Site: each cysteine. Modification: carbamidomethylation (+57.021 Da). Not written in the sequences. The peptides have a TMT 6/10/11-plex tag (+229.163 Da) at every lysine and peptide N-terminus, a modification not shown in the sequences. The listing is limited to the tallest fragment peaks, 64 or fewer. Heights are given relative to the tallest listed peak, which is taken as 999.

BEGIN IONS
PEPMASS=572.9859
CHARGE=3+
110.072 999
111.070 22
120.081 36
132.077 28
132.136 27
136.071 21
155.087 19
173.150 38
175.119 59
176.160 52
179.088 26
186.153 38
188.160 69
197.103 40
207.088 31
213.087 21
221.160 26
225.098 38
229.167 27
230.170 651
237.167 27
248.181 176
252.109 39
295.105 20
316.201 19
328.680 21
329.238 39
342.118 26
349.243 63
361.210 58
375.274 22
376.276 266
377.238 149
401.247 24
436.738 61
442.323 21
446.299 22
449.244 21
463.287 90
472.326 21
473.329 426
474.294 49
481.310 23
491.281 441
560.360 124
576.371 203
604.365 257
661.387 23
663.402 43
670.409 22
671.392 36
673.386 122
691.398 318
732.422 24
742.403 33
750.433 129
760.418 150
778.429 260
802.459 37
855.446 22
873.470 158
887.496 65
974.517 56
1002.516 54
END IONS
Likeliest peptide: FNISSHNQSPK
P(correct): 0.99
Could also be: none in contention
Modified residues: only the fixed ones; Monoisotopic mass: 1715.9361 Da; Precursor mass error: -0.1 ppm; Share of listed intensity explained: 77%; Bonds covered: 9 of 10; Taxon: Homo sapiens; Measured neutral mass: 1715.936 Da; Residues the ladder does not order: N7-Q8
Peak labels:
- y(1), 376.276
- y(2), 473.329
- y(2)++, 237.167
- y(3), 560.360
- y(5), 802.459
- b(1), 377.238
- b(2), 491.281
- b(3), 604.365
- b(4), 691.398
- b(5), 778.429
- y(4)-H2O, 670.409
- y(4)-NH3, 671.392
- b(4)-H2O, 673.386
- b(5)-H2O, 760.418
- b(6)-H2O++, 449.244
- a(1), 349.243
- a(2), 463.287
- a(3), 576.371
- a(4), 663.402
- a(5), 750.433
- internal-SH-CO, 197.103
- internal-SH-H2O, 207.088
- internal-SH, 225.098
- internal-HN, 252.109
- H immonium, 110.072
- F immonium, 120.081
- whole tag, 230.170

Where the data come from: The sample was taken from Homo sapiens. Enzyme: trypsin. Instrument of acquisition: Q Exactive.